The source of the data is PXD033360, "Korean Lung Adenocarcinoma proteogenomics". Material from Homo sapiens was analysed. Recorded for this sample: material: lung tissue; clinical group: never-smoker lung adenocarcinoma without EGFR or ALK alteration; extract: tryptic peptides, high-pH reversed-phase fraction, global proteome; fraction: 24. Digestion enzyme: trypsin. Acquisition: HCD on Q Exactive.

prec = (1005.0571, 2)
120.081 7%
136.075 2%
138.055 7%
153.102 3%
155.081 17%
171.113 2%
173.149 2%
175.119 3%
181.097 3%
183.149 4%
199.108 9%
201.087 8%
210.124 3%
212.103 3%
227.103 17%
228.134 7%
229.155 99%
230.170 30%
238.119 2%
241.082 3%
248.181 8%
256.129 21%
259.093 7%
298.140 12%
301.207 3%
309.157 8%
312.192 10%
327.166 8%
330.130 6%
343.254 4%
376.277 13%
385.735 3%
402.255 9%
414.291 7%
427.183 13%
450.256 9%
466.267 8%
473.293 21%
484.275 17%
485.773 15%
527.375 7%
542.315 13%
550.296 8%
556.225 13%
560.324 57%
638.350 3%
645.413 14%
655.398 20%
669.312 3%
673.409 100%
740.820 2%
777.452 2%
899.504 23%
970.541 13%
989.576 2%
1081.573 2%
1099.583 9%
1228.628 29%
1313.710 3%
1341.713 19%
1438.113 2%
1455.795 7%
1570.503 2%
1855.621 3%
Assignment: (tmt)-ATASLPEAEELIAPGTPI
ID confidence: very high
Mods: a TMT 6/10/11-plex tag on the N-terminus | Theoretical neutral mass: 2008.0931 Da | Precursor error: +3.2 ppm | Bonds covered: 12 of 17 | Source protein: DCC-interacting protein 13-beta (APPL2, Q8NEU8) | Residues: 433-450 | Precursor neutral mass: 2008.100 Da | Termini: one end was not made by the enzyme | Residues whose order the peaks leave open: P6-E7, I12-A13, P14-T16, P17-I18
Marked peaks: 155.081 [internal PG], 171.113 [internal TP-CO], 181.097 [internal TP-H2O], 199.108 [internal TP], 201.087 [internal EA], 227.103 [internal PE], 229.155 [y2], 230.170 [whole tag], 238.119 [internal PGT-H2O], 241.082 [internal EE-H2O], 256.129 [internal PGT], 259.093 [internal EE], 298.140 [internal PEA], 301.207 [b1], 312.192 [y3-H2O], 327.166 [internal APGT], 330.130 [internal EAE], 402.255 [b2], 427.183 [internal PEAE], 466.267 [y5-H2O], 473.293 [b3], 484.275 [y5], 542.315 [b4-H2O], 556.225 [internal PEAEE], 560.324 [b4], 645.413 [a5], 655.398 [b5-H2O], 669.312 [internal PEAEEL], 673.409 [b5], 899.504 [b7], 970.541 [b8], 1081.573 [b9-H2O], 1099.583 [b9], 1228.628 [b10], 1313.710 [a11], 1341.713 [b11]